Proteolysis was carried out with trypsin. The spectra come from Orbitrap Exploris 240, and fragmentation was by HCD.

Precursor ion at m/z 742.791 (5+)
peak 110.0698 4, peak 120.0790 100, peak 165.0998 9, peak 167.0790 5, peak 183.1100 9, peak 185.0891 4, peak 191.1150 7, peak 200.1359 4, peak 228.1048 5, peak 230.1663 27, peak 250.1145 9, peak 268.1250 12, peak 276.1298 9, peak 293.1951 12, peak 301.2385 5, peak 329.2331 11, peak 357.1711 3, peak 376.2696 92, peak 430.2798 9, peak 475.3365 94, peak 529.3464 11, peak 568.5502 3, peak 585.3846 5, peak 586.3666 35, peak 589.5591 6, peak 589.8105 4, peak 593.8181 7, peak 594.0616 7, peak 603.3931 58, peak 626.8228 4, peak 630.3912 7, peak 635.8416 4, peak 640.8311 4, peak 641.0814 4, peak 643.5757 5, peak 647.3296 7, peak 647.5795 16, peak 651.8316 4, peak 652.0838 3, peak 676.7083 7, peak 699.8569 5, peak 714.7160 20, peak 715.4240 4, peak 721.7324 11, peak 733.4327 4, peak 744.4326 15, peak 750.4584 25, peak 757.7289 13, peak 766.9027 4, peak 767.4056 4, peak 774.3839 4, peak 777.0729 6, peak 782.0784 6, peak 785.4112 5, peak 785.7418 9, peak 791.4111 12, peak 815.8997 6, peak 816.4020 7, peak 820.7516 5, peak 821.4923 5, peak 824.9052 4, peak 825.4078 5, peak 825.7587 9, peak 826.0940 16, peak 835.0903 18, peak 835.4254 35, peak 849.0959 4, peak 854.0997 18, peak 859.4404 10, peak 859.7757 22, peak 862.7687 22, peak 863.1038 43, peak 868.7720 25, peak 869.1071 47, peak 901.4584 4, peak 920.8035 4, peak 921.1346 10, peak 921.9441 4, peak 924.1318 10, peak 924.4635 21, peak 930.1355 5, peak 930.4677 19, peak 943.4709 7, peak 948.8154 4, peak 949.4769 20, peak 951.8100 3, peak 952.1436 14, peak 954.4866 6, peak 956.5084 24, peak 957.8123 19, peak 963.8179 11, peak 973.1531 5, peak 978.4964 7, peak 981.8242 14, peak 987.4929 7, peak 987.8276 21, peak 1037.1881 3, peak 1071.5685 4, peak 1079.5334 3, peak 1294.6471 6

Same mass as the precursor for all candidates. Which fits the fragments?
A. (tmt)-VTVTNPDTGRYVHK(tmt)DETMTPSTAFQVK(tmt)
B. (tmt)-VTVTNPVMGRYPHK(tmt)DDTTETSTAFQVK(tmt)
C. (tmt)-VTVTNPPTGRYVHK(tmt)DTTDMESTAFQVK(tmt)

A
Matched b and y ions stand at 22 for A, 14 for B and 13 for C.

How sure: secure, 99%
Peak annotations: 376.27 is y1 +K(tmt) | 475.34 is y2 +V | 603.39 is y3 +Q | 750.46 is y4 +F | 821.49 is y5 +A | 329.23 is b1 +(tmt)-V | 430.28 is b2 +T | 529.35 is b3 +V | 630.39 is b4 +T | 744.43 is b5 +N | 956.51 is b7 +PD | 635.84 is b10++ +TGR | 766.90 is b12++ +YV | 835.43 is b13++ +H | 1071.57 is b15++ +K(tmt)D | 714.72 is b15+++ | 757.73 is b16+++ +E | 791.41 is b17+++ +T | 835.09 is b18+++ +M | 868.77 is b19+++ +T | 930.14 is b21+++ +PS | 963.82 is b22+++ +T | 987.49 is b23+++ +A | 585.38 is y3-H2O | 586.37 is y3-NH3 | 733.43 is y4-NH3 | 301.24 is a1 | 167.08 is PS-H2O internal | 185.09 is PS internal | 276.13 is FQ internal | 357.17 is PSTA internal | 110.07 is immonium H | 120.08 is immonium F | 230.17 is cleaved tag | 767.41 is b12++ isotope | 869.11 is b19+++ isotope | 987.83 is b23+++ isotope